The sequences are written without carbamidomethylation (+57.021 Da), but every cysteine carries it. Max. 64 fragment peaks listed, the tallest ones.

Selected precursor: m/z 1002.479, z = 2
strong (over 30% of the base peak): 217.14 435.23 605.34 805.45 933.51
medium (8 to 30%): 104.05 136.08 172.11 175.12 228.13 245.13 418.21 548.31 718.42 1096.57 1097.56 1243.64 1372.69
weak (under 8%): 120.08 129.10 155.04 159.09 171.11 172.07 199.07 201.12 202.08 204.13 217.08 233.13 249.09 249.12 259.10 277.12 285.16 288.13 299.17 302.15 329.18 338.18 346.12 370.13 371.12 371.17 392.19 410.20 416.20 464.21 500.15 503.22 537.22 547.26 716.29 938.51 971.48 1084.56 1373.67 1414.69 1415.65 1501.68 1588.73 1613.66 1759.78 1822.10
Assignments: 175.12 (y1+), 338.18 (y2+), 435.23 (y3+), 548.31 (y4+), 605.34 (y5+), 718.42 (y6+), 805.45 (y7+), 933.51 (y8+), 1096.57 (y9+), 1243.64 (y10+), 1372.69 (y11+), 245.13 (b2+), 302.15 (b3+), 416.20 (b4+), 503.22 (b5+), 418.21 (y3-NH3+), 217.14 (a2+), 171.11 (internal-IG), 172.07 (internal-GN), 199.07 (internal-SE-H2O), 201.12 (internal-SL), 202.08 (internal-NS), 217.08 (internal-SE), 249.12 (internal-EF-CO), 259.10 (internal-GNS), 277.12 (internal-EF), 285.16 (internal-IGN), 329.18 (internal-QSL), 346.12 (internal-SEE), 104.05 (imm(M)), 120.08 (imm(F)), 136.08 (imm(Y))
Best hit: MIGNSEEFYQSLGLPYR (99%)
Calculated mass: 2002.9459 Da
Cleavages seen: 15 of 16
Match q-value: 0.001

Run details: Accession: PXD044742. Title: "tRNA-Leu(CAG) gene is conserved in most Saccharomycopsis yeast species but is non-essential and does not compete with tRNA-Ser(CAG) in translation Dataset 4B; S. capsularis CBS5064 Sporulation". organism=Saccharomycopsis capsularis. Protein digestion was performed with trypsin. Instrument used: Q Exactive. Processing: isotope clusters collapsed and converted to charge 1; other peaks left as measured.